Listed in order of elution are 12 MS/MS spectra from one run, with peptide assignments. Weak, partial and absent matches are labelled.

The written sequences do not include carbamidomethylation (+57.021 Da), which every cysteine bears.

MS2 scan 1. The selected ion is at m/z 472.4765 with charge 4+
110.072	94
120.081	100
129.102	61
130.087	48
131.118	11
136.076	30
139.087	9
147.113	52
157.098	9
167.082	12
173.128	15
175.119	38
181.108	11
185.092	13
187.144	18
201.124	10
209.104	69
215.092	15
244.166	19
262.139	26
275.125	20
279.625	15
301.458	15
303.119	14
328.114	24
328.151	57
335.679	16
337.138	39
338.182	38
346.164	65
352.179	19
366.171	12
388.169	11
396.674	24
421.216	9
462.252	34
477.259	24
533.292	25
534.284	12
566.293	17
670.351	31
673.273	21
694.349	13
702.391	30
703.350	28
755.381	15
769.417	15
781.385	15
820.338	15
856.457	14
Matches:
1) AHHPDDFNPSVHASLDK	99%
Mass error: +3.3 ppm; Bonds covered: 13 of 16; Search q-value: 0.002; Termini: one end was not made by the enzyme
Peak labels:
- 110.07: imm H
- 120.08: imm F
- 129.10: y1-H2O
- 130.09: y1-NH3
- 147.11: y1
- 157.10: internal PS-CO
- 167.08: internal PS-H2O
- 173.13: internal SL-CO
- 181.11: a2
- 185.09: internal PS
- 201.12: internal SL
- 209.10: b2
- 262.14: y2
- 275.13: internal HH
- 279.63: b5(2+)
- 328.11: internal PDD
- 328.15: b3-H2O
- 335.68: y6(2+)
- 337.14: b6(2+)
- 346.16: b3
- 462.25: y4
- 477.26: y9(2+)
- 533.29: y5
- 534.28: y10(2+)
- 670.35: y6
- 673.27: b6
- 769.42: y7
- 820.34: b7
- 856.46: y8

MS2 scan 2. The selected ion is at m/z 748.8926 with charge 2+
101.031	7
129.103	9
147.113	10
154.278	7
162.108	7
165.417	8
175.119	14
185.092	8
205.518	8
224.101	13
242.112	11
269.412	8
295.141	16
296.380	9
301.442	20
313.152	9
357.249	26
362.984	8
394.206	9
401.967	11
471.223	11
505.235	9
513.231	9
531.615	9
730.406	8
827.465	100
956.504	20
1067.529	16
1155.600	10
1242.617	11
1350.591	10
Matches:
1) VGPSAQEPGSQTPLK via the M+1 peak	99%
Bonds covered: 6 of 14; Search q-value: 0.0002
Peak labels:
- 129.10: a2
- 147.11: y1
- 185.09: internal PS
- 224.10: internal GPS-H2O
- 242.11: internal GPS
- 313.15: internal GPSA
- 357.25: y3
- 394.21: b5-H2O
- 471.22: internal PGSQT
- 513.23: internal PSAQE
- 730.41: y7
- 827.47: y8
- 956.50: y9
- 1067.53: y10-NH3
- 1155.60: y11

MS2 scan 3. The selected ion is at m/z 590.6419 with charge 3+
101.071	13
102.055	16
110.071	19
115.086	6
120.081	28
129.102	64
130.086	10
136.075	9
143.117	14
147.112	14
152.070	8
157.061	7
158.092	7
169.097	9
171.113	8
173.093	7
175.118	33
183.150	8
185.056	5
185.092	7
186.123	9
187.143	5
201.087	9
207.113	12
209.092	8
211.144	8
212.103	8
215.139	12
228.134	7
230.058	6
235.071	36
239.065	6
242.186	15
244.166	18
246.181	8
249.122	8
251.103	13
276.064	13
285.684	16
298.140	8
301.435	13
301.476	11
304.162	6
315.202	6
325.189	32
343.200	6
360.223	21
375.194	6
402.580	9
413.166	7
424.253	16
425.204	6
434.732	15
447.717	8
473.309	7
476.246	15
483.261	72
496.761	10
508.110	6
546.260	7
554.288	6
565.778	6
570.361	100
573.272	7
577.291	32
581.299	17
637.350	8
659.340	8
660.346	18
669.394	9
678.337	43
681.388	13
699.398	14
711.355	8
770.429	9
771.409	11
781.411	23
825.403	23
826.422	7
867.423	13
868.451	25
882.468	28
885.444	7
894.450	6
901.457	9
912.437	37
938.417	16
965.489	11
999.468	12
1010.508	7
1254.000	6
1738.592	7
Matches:
1) KLPAEN[Deamidated]GSSNAEPLNVK via the M+1 peak	90%
Bonds covered: 10 of 16
Peak labels:
- 102.06: imm E
- 129.10: y1-H2O
- 130.09: y1-NH3
- 147.11: y1
- 242.19: b2
- 246.18: y2
- 285.68: y5(2+)
- 298.14: internal PAE
- 325.19: internal PLN
- 343.20: y3-NH3
- 360.22: y3
- 413.17: internal PAEN[Deamidated]
- 424.25: internal PLNV
- 473.31: y4
- 570.36: y5
- 681.39: y6-H2O
- 699.40: y6
- 711.36: b7
- 770.43: y7
- 867.42: b9-H2O
- 885.44: b9
- 999.47: b10

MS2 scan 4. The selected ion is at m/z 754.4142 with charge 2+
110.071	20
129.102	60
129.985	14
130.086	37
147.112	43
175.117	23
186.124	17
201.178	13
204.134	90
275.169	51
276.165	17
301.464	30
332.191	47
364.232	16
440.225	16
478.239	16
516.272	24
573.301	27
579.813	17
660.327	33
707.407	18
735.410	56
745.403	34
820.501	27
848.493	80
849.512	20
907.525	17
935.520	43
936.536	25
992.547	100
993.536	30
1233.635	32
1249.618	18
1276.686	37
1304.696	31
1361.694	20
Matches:
1) [Acetyl]-GSPRPVVLSGPSGAGK	80%
Peak labels:
- 129.10: y1-H2O
- 130.09: y1-NH3
- 147.11: y1
- 186.12: y2-H2O
- 204.13: y2
- 275.17: y3
- 332.19: y4
- 440.23: b4
- 516.27: y6
- 573.30: y7
- 579.81: b12-H2O(2+)
- 660.33: y8
- 735.41: b7
- 745.40: precursor-H2O(2+)
- 820.50: a8
- 848.49: b8
- 907.53: a9
- 935.52: b9
- 992.55: b10
- 1233.64: b13
- 1276.69: a14
- 1304.70: b14
- 1361.69: b15

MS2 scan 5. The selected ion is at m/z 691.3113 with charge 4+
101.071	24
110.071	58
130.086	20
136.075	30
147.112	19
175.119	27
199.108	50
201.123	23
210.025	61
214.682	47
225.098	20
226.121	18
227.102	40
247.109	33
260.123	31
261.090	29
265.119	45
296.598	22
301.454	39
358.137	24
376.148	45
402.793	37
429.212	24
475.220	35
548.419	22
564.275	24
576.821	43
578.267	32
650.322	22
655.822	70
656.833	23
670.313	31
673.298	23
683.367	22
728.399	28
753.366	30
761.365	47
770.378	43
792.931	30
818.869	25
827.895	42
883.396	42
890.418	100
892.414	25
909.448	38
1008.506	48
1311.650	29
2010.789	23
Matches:
1) EYTVMEPEQDGTAPSHVHTYQWR via the M+1 peak	65%
2) EYTVMEPEQ[Deamidated]DGTAPSHVHTYQWR	25%
Deamidation and a 13C precursor both add about 1 Da.
Peak labels, assuming the first:
- 101.07: imm Q
- 110.07: imm H
- 136.08: imm Y
- 175.12: y1
- 199.11: internal EP-CO
- 201.12: internal TV
- 225.10: internal SH
- 227.10: internal EP
- 261.09: internal ME
- 265.12: a2
- 376.15: b3-H2O
- 475.22: b4-H2O
- 655.82: y10(2+)
- 670.31: y17(3+)
- 753.37: y5
- 761.37: y13-H2O(2+)
- 770.38: y13(2+)
- 827.90: y14(2+)
- 883.40: y15-NH3(2+)
- 890.42: y6

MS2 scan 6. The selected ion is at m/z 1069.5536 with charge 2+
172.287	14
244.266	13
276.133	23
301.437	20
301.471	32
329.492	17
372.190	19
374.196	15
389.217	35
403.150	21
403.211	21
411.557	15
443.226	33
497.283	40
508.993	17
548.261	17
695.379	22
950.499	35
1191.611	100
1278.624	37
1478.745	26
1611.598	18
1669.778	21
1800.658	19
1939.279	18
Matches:
1) QFIAAQSLSPGSPASPTPPAGR via the M+1 peak	90%
Bonds covered: 8 of 21; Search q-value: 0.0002
Peak labels:
- 276.13: b2
- 372.19: b3-NH3
- 389.22: b3
- 443.23: b4-NH3
- 497.28: y5
- 695.38: y7
- 950.50: y10
- 1191.61: y13
- 1278.62: y14
- 1478.75: y16

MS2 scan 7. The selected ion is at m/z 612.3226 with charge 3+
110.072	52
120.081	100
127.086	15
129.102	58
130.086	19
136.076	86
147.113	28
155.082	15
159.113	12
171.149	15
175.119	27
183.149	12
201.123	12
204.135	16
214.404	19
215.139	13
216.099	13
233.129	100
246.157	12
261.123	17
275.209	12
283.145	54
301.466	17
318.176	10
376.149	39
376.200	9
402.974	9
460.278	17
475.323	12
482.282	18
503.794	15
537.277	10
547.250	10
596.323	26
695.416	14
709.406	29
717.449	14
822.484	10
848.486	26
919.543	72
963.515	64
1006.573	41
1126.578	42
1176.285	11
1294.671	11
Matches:
1) FYGPTNFSPIINHVAR via the M+2 peak	99%
Bonds covered: 8 of 15; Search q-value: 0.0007
Peak labels:
- 110.07: imm H
- 120.08: imm F
- 127.09: internal GP-CO
- 136.08: imm Y
- 155.08: internal GP
- 175.12: y1
- 216.10: internal TN
- 233.13: y4-NH3(2+)
- 246.16: y2
- 283.15: a2
- 460.28: y8(2+)
- 482.28: y4
- 503.79: y9(2+)
- 547.25: internal PTNFS
- 596.32: y5
- 709.41: y6
- 822.48: y7
- 919.54: y8
- 1006.57: y9

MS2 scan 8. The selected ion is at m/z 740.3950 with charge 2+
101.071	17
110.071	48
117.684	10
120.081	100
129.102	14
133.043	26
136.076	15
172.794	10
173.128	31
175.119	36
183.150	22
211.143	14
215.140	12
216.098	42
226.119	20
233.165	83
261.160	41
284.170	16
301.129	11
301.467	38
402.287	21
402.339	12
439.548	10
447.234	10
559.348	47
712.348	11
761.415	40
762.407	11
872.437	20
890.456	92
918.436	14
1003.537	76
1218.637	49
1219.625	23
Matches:
1) FLSQIESDSLALR via the M+1 peak	99%
Bonds covered: 5 of 12; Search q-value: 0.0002
Peak labels:
- 101.07: imm Q
- 120.08: imm F
- 175.12: y1
- 216.10: internal SQ
- 233.17: a2
- 261.16: b2
- 761.42: y7
- 890.46: y8
- 1003.54: y9
- 1218.64: y11

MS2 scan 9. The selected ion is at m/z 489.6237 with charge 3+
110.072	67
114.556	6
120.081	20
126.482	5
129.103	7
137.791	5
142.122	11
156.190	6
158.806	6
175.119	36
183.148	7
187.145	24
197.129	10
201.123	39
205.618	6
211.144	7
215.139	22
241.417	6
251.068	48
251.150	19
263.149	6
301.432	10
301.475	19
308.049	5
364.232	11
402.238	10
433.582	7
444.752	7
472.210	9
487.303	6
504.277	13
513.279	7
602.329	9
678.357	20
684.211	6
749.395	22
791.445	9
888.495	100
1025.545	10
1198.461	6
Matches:
1) ITLLHPIIQFDR via the M+1 peak	99%
Bonds covered: 6 of 11; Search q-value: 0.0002
Peak labels:
- 110.07: imm H
- 120.08: imm F
- 175.12: y1
- 183.15: internal PI-CO
- 187.15: a2
- 197.13: b2-H2O
- 211.14: internal PI
- 215.14: b2
- 251.15: internal LH
- 364.23: internal LLH
- 444.75: y7(2+)
- 504.28: y8-H2O(2+)
- 513.28: y8(2+)
- 678.36: y5
- 791.45: y6
- 888.50: y7
- 1025.55: y8

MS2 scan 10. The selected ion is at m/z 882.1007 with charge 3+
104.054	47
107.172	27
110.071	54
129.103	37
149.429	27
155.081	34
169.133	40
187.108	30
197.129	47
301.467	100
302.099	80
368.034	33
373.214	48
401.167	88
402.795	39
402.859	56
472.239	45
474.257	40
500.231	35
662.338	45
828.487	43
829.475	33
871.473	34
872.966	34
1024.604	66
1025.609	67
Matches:
1) GEDVVPTGTESQAESMPVIAAVTPEK via the M+2 peak	90%
Bonds covered: 7 of 25; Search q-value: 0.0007
Peak labels:
- 104.05: imm M
- 129.10: y1-H2O
- 187.11: y3(2+)
- 302.10: b3
- 401.17: b4
- 472.24: a5
- 474.26: y4
- 500.23: b5
- 828.49: y8
- 1024.60: y10
- 1025.61: y10 isotope

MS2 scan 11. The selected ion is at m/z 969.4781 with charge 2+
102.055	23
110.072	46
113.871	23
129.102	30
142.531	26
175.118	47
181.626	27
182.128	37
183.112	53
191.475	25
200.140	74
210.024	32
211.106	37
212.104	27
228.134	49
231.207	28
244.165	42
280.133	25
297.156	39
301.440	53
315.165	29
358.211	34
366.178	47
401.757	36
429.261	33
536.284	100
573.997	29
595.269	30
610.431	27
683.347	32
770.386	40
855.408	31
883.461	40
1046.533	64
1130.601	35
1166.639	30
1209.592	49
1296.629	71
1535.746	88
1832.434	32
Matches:
1) QVSSPAASYYLSFPYTR via the M+1 peak	98%
Bonds covered: 11 of 16; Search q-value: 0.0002
Peak labels:
- 175.12: y1
- 200.14: a2
- 211.11: b2-NH3
- 228.13: b2
- 297.16: b3-H2O
- 315.17: b3
- 536.28: y4
- 683.35: y5
- 770.39: y6
- 855.41: y15(2+)
- 883.46: y7
- 1046.53: y8
- 1209.59: y9
- 1296.63: y10
- 1535.75: y13

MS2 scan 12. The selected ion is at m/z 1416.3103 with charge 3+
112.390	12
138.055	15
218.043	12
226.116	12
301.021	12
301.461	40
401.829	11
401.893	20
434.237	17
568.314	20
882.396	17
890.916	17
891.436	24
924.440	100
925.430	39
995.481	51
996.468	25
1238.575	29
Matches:
1) TGLPQAPSESSLSPPEN[Deamidated]EEDSLAQPETNTGWAPTYEATSR via the M+1 peak	35%
2) TGLPQAPSESSLSPPENEEDSLAQ[Deamidated]PETNTGWAPTYEATSR via the M+1 peak	10%
3) TGLPQAPSESSLSPPENEEDSLAQPETNTGWAPTYEATSR via the M+2 peak	10%
Deamidation and a 13C precursor both add about 1 Da.
Peak labels, assuming the first:
- 434.24: y4
- 568.31: b6
- 882.40: y16-NH3(2+)
- 890.92: y16(2+)
- 924.44: y8
- 995.48: y9
- 1238.58: y11

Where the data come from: Organism of origin: Sus scrofa domesticus. The sample was digested using trypsin. Acquisition: HCD on Q Exactive HF.